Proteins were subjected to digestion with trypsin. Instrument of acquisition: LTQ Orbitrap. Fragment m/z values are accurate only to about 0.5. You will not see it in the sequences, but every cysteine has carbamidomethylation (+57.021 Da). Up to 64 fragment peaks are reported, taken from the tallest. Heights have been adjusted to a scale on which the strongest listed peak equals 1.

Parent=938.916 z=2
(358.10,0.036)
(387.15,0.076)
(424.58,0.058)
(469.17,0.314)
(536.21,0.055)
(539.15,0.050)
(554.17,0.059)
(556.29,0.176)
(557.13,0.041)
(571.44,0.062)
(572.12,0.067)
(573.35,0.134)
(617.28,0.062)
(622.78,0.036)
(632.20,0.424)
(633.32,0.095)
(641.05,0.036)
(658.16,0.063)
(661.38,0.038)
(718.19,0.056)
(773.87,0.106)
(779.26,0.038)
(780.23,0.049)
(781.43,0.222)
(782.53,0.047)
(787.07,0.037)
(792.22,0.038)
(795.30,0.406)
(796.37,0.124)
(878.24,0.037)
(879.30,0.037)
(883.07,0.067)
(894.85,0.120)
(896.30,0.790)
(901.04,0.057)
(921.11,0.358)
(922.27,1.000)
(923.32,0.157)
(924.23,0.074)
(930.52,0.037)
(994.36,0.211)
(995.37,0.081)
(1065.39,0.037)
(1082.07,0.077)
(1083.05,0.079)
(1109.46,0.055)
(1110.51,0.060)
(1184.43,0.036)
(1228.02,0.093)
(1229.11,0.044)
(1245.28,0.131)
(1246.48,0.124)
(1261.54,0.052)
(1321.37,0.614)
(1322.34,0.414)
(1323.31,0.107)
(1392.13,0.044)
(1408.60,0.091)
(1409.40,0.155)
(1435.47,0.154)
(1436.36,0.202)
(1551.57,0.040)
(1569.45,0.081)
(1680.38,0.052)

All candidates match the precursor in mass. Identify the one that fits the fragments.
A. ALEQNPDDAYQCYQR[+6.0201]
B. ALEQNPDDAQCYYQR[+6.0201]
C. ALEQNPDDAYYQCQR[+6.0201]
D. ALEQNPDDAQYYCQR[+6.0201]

D; ALEQNPDDAQYYCQR[+6.0201]. A count of matched b and y ions gives 12 for A, 12 for B, 12 for C and 16 for D.

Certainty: firm
Peak annotations:
ion	m/z
y(3)	469.17
b(5)-NH3	539.15
b(5)	556.29
b(5) isotope	557.13
y(4)	632.20
y(4) isotope	633.32
y(10) 2+	661.38
y(11) 2+	718.19
y(5)	795.30
y(5) isotope	796.37
y(14)-H2O 2+ or y(14)-NH3 2+	894.85
y(6)	923.32
y(6) isotope	924.23
y(7)	994.36
y(7) isotope	995.37
b(10)-NH3	1065.39
y(8)	1109.46
y(10)	1321.37
y(10) isotope	1322.34
b(12)	1408.60
y(11)	1435.47
b(13)-NH3	1551.57